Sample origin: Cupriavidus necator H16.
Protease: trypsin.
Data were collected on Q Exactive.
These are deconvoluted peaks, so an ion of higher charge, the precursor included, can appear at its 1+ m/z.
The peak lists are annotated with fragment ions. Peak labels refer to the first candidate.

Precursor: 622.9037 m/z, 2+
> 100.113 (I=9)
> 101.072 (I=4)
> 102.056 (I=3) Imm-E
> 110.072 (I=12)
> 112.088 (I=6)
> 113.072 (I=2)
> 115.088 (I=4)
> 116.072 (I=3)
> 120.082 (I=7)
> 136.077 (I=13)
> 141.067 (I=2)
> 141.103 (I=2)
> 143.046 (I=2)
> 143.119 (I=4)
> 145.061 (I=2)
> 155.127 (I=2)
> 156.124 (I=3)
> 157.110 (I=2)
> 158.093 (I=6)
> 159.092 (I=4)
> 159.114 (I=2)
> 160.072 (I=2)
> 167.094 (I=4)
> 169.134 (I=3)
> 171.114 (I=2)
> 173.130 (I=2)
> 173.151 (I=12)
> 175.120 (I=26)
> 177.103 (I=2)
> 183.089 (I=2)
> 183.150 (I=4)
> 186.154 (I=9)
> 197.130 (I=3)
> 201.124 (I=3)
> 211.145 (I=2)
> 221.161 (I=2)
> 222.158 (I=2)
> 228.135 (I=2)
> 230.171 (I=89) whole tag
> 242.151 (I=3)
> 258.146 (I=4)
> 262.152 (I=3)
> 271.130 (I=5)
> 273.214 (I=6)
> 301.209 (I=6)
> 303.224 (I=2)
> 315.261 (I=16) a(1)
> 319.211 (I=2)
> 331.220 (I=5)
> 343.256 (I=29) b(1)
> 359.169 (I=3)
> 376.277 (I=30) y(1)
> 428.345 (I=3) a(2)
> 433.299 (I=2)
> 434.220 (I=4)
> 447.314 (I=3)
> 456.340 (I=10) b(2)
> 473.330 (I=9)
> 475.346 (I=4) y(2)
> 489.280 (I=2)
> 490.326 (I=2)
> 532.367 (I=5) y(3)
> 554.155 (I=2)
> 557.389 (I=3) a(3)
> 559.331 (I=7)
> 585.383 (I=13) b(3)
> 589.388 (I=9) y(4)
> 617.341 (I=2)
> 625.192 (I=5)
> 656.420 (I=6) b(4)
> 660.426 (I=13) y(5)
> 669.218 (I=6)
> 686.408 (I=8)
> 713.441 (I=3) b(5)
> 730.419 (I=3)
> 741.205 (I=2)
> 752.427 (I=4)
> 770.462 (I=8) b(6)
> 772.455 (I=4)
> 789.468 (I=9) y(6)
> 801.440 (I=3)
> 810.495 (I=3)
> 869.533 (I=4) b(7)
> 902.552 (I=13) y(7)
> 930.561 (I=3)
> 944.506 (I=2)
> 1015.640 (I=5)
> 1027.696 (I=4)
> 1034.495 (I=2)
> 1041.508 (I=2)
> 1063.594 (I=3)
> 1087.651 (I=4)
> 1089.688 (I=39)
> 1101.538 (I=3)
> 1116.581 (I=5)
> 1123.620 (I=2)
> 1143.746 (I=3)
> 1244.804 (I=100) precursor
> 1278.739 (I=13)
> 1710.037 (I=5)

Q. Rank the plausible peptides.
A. (+229.16)-LLEAGGVK(+229.16) 99%

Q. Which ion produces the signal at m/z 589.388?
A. m/z 589.388 is y(4): the last 4 residues (GGVK), charge 1+.